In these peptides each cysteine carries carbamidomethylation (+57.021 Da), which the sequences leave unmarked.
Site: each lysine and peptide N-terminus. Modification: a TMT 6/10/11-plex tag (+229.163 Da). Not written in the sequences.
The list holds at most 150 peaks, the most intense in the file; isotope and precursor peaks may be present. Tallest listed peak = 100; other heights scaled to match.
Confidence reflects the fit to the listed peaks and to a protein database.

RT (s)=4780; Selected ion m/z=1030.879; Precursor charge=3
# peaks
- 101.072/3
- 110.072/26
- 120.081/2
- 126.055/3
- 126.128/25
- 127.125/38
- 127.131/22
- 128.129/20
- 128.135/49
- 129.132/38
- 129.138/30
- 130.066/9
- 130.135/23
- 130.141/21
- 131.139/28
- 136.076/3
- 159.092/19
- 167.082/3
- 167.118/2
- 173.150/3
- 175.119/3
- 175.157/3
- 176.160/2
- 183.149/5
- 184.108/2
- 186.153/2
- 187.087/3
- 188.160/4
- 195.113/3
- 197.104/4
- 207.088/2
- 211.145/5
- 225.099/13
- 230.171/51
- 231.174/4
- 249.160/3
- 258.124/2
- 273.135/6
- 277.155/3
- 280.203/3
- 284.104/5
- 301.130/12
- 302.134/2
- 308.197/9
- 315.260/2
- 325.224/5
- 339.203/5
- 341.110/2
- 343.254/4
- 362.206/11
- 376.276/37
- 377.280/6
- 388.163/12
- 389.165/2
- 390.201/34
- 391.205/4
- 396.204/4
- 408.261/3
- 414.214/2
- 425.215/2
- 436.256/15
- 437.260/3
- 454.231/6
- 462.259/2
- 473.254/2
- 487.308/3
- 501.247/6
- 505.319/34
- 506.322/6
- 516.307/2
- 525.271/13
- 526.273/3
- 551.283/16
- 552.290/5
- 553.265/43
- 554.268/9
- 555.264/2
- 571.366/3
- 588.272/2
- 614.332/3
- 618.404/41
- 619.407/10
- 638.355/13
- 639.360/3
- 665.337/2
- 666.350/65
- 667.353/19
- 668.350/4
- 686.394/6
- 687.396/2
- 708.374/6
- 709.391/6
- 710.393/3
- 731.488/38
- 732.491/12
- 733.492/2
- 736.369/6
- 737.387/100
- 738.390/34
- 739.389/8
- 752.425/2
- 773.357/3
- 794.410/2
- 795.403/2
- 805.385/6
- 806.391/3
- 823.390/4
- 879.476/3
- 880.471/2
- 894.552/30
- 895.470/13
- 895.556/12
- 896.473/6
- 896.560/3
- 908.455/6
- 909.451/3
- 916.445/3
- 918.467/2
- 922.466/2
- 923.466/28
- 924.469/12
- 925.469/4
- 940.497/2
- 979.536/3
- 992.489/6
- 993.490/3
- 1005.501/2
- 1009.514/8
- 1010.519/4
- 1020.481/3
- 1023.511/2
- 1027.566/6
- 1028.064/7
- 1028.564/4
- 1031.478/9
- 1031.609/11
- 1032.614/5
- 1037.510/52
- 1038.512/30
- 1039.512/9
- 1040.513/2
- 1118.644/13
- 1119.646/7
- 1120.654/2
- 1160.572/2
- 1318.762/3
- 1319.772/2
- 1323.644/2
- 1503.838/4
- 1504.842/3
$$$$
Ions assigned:
| m/z | ion |
|---|---|
| 737.387 | b4 |
| 666.350 | b3 |
| 1037.510 | b6 |
| 230.171 | whole tag |
| 128.135 | reporter ion |
| 553.265 | b2 |
| 618.404 | y3 |
| 129.132 | reporter ion |
| 127.125 | reporter ion |
| 731.488 | y4 |
| 376.276 | y1 |
| 390.201 | b1 |
| 505.319 | y2 |
| 738.390 | b4 13C |
| 894.552 | y5 |
| 129.138 | reporter ion |
| 1038.512 | b6 13C |
| 131.139 | reporter ion |
| 923.466 | b5 |
| 110.072 | imm H |
| 126.128 | reporter ion |
| 130.135 | reporter ion |
| 127.131 | reporter ion |
| 130.141 | reporter ion |
| 128.129 | reporter ion |
| 159.092 | imm W |
| 667.353 | b3 13C |
| 551.283 | internal PPLQD |
| 436.256 | internal PPLQ |
| 895.470 | a5 |
| 225.099 | internal SH |
| 525.271 | a2 |
| 638.355 | a3 |
| 1118.644 | y7 |
| 388.163 | internal SHY |
| 924.469 | b5 13C |
| 732.491 | y4 13C |
| 301.130 | internal WN |
| 895.556 | y5 13C |
| 362.206 | a1 |
| 619.407 | y3 13C |
| 308.197 | internal PPL |
| 554.268 | b2 13C |
| 1039.512 | b6 13C2 |
| 739.389 | b4 13C2 |
| 1009.514 | a6 |
| 1119.646 | y7 13C |
| 1028.064 | y17^2 13C |
| 506.322 | y2 13C |
| 896.473 | a5 13C |
| 1027.566 | y17^2 |
| 709.391 | a4 |
| 454.231 | internal PLQD |
| 377.280 | y1 13C |
| 273.135 | internal WN-CO |
| 686.394 | y10-H2O^2 |
| 501.247 | internal ISHY |
| 339.203 | internal PLQ |
| 183.149 | internal PL-CO |
| 211.145 | internal PL |
| 552.290 | internal PPLQD 13C |
| 668.350 | b3 13C2 |
| 391.205 | b1 13C |
| 1010.519 | a6 13C |
| 231.174 | whole tag 13C |
| 925.469 | b5 13C2 |
| 1503.838 | y12 |
| 197.104 | internal SH-CO |
| 1028.564 | y17^2 13C2 |
| 437.260 | internal PPLQ 13C |
| 1318.762 | y9 |
| 639.360 | a3 13C |
| 195.113 | internal PP |
| 526.273 | a2 13C |
| 277.155 | internal YL |
| 487.308 | y2-H2O |
| 1504.842 | y12 13C |
| 249.160 | internal YL-CO |
| 136.076 | imm Y |
| 101.072 | imm Q |
| 1020.481 | b6-NH3 |
| 896.560 | y5 13C2 |
| 710.393 | a4 13C |
| 1120.654 | y7 13C2 |
| 258.124 | internal AW |
| 302.134 | internal WN 13C |
| 414.214 | internal HYI |
| 1040.513 | b6 13C3 |
| 389.165 | internal SHY 13C |
| 167.118 | internal PP-CO |
| 733.492 | y4 13C2 |
| 516.307 | y6^2 |
| 1319.772 | y9 13C |
| 752.425 | y12^2 |
| 207.088 | internal SH-H2O |
| 425.215 | internal SISH |
Peptide: CYLAWNPPLQDGGASISHYIIEK
Chance of being right: 0.99
Runners-up: none in contention
PTMs: only the fixed ones
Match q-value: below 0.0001
From protein: Titin (Ttn, A2ASS6)
Species: Mus musculus
Measured neutral mass: 3089.615 Da

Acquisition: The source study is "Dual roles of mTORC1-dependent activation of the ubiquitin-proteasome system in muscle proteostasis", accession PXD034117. Species sampled: Mus musculus. Recorded for this sample: material: skeletal muscle. Proteins were subjected to digestion with trypsin. Mass spectrometer: Q Exactive HF.